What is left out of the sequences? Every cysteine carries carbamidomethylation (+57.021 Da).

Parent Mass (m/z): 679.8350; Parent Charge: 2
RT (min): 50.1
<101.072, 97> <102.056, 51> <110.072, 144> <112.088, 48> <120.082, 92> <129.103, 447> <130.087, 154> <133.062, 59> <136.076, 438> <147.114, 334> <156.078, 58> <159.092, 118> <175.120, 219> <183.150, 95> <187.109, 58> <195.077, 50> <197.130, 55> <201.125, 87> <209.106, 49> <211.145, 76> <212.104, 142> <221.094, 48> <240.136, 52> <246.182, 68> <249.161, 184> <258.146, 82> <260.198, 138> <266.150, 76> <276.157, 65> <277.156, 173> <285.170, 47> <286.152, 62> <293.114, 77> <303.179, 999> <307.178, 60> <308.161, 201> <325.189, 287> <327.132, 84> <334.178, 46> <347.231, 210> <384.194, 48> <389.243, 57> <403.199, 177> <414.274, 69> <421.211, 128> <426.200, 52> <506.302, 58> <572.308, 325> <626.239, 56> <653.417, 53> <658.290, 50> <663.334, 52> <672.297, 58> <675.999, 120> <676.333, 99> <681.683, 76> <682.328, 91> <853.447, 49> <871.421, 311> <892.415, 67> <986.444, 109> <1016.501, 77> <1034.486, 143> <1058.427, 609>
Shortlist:
1. NPIYPSDPNDVK, almost certain
Modifications: none
Chemical formula: C60H91N15O21
Calculated mass: 1357.6514 Da
Precursor error: +3.0 ppm
Explained intensity: 35%
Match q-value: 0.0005
Protein: NADH-ubiquinone oxidoreductase (CAALFM_CR02620CA, Q5A222)
Species: Candida albicans
Residues the ladder does not order: N1-P2, P5-D7, P8-D10
What each peak is: {"y1-H2O": 129.103, "y1-NH3": 130.087, "Y immonium": 136.076, "y1": 147.114, "b2-NH3": 195.077, "b2": 212.104, "y2": 246.182, "b3-H2O": 307.178, "b3-NH3": 308.161, "b3": 325.189, "int DPN": 327.132, "int PNDV": 426.200, "y5": 572.308, "y8": 871.421, "y9": 1034.486}

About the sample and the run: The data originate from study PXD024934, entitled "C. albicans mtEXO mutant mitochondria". In terms of species, the sample is from Candida albicans. Experimental condition: material: isolated mitochondria; extract: FASP trypsin digest. The digest was prepared with trypsin. The spectra come from LTQ Orbitrap Elite, and fragmentation was by HCD.